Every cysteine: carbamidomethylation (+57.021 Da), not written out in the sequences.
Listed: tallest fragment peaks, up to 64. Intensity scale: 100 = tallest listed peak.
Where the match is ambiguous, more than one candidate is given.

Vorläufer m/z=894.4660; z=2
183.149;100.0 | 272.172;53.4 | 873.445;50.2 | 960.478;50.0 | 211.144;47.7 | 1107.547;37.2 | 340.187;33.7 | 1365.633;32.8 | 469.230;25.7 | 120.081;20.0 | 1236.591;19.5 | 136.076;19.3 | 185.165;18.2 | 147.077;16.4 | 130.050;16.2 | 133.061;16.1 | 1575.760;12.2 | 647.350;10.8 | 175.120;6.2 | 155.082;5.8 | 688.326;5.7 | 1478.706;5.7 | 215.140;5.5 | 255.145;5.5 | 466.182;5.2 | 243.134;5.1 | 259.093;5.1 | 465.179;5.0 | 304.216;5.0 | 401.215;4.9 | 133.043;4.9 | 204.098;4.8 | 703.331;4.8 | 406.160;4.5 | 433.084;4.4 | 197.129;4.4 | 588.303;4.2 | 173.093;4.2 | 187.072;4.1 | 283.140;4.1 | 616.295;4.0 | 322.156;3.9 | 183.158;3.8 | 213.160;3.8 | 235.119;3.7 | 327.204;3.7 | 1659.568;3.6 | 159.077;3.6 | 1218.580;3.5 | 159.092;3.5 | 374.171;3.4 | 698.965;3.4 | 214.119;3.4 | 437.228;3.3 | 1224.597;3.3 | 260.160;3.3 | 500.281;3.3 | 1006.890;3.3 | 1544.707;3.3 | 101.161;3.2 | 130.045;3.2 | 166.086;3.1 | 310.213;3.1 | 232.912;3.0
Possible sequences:
1. LVPIEEFSPEFVEPR - confident
Modified residues: none
Molecular formula: C84H126N18O25
Share of listed intensity explained: 76%
Observed mass: 1786.917 Da
Order not shown by the fragments: L1-V2, P9-E10
Interpreted peaks:
183.149;100.0 "internal-PI-CO" | 272.172;53.4 "y2" | 873.445;50.2 "y7" | 960.478;50.0 "y8" | 211.144;47.7 "internal-PI" | 1107.547;37.2 "y9" | 340.187;33.7 "internal-PIE" | 1365.633;32.8 "y11" | 469.230;25.7 "internal-PIEE" | 120.081;20.0 "Imm-F" | 1236.591;19.5 "y10" | 136.076;19.3 "?" | 185.165;18.2 "a2" | 147.077;16.4 "?" | 130.050;16.2 "?" | 133.061;16.1 "?" | 1575.760;12.2 "y13" | 647.350;10.8 "y5" | 175.120;6.2 "y1" | 155.082;5.8 "?" | 688.326;5.7 "?" | 1478.706;5.7 "y12" | 215.140;5.5 "internal-IE-CO" | 255.145;5.5 "y2-NH3" | 466.182;5.2 "?" | 243.134;5.1 "internal-IE" | 259.093;5.1 "internal-EE" | 465.179;5.0 "?" | 304.216;5.0 "?" | 401.215;4.9 "y3" | 133.043;4.9 "?" | 204.098;4.8 "?" | 703.331;4.8 "internal-PIEEFS" | 406.160;4.5 "internal-EEF" | 433.084;4.4 "?" | 197.129;4.4 "internal-VP" | 588.303;4.2 "?" | 173.093;4.2 "?" | 187.072;4.1 "?" | 283.140;4.1 "?" | 616.295;4.0 "internal-PIEEF" | 322.156;3.9 "?" | 183.158;3.8 "?" | 213.160;3.8 "b2" | 235.119;3.7 "?" | 327.204;3.7 "?" | 1659.568;3.6 "?" | 159.077;3.6 "?" | 1218.580;3.5 "y10-H2O" | 159.092;3.5 "?" | 374.171;3.4 "internal-PEF" | 698.965;3.4 "?" | 214.119;3.4 "?" | 437.228;3.3 "y7^2" | 1224.597;3.3 "?" | 260.160;3.3 "?" | 500.281;3.3 "y4" | 1006.890;3.3 "?" | 1544.707;3.3 "?" | 101.161;3.2 "?" | 130.045;3.2 "?" | 166.086;3.1 "?" | 310.213;3.1 "b3" | 232.912;3.0 "?"

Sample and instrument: Organism(s): Homo sapiens. The sample was digested using trypsin. Data were collected with HCD fragmentation on Q Exactive HF.